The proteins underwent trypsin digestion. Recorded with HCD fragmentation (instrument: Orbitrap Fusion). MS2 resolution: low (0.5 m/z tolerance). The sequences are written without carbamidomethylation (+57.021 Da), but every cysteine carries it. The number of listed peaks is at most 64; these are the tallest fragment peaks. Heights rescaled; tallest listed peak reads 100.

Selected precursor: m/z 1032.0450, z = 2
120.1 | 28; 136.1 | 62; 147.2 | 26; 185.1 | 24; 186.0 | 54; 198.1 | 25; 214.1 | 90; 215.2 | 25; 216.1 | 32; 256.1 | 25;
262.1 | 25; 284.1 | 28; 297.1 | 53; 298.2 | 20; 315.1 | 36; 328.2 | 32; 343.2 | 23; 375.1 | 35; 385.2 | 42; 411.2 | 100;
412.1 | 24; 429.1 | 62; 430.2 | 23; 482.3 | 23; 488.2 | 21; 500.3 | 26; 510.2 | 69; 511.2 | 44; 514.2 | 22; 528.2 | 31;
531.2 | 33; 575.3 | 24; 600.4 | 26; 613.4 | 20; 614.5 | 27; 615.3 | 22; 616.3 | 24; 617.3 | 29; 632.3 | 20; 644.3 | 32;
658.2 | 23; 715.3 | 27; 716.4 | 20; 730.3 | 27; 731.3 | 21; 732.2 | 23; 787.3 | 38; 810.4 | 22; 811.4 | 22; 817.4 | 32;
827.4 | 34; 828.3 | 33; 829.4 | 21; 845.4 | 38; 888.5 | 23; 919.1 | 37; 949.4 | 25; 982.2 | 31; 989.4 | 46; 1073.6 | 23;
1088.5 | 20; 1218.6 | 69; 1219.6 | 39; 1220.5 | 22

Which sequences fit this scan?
{"NVNTVFGLPGDFNLSLLDK": "99%"}

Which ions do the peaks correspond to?
120.1 = Imm-F, 147.2 = y1, 186.0 = a2, 214.1 = b2, 262.1 = y2, 328.2 = b3, 375.1 = y3, 411.2 = b4-H2O, 429.1 = b4, 430.2 = b4 isotope, 488.2 = y4, 510.2 = b5-H2O, 528.2 = b5, 575.3 = y5, 658.2 = b6-NH3, 715.3 = b7-NH3, 732.2 = b7, 827.4 = b8-H2O, 845.4 = b8, 949.4 = y8, 1218.6 = y11, 1219.6 = y11 isotope

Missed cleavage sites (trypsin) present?
No missed cleavages.